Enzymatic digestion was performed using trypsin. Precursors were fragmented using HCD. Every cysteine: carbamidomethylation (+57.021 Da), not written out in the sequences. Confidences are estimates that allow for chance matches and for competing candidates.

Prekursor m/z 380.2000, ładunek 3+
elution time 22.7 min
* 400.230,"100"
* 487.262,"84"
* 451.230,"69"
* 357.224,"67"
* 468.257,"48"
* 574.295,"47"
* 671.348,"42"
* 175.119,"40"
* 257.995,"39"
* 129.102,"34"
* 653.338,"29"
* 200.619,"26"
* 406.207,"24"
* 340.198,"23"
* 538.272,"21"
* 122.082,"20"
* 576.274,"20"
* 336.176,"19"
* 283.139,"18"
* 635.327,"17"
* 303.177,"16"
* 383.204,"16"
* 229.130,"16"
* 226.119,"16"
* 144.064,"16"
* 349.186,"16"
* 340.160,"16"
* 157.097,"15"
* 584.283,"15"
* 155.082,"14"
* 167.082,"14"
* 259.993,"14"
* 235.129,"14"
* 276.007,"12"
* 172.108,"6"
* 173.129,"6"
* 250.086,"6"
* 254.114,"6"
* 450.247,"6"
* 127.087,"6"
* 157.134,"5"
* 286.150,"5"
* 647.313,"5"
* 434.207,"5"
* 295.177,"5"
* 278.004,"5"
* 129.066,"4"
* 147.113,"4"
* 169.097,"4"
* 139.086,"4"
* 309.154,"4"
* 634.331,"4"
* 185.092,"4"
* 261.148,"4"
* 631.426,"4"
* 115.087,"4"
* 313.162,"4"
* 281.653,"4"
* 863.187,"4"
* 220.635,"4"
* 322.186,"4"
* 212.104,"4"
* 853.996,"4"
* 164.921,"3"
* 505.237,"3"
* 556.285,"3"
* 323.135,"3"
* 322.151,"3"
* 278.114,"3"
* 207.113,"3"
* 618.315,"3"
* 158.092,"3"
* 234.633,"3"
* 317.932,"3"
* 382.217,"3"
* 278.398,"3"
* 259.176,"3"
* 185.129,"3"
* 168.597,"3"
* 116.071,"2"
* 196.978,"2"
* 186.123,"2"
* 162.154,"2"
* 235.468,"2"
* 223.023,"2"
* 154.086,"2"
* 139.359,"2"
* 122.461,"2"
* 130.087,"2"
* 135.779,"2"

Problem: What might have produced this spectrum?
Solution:
1) KGPGQPSSPQR, 90%

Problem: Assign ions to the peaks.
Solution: 127.087 (GP-CO internal), 155.082 (GP internal), 157.097 (PS-CO internal), 158.092 (y1-NH3), 167.082 (PS-H2O internal), 169.097 (b2-NH3), 175.119 (y1), 185.092 (PS internal), 186.123 (b2), 200.619 (y3++), 212.104 (GPG internal), 226.119 (b5-NH3++), 234.633 (b5++), 235.129 (y4-H2O++), 283.139 (PGQ internal), 286.150 (y2-NH3), 303.177 (y2), 322.186 (b4-H2O), 336.176 (y6++), 340.160 (GPGQ internal), 340.198 (b4), 382.217 (y3-H2O), 383.204 (y3-NH3), 400.230 (y3), 450.247 (b5-H2O), 451.230 (b5-NH3), 468.257 (b5), 487.262 (y4), 556.285 (y5-H2O), 574.295 (y5), 634.331 (b7-H2O), 653.338 (y6-H2O), 671.348 (y6)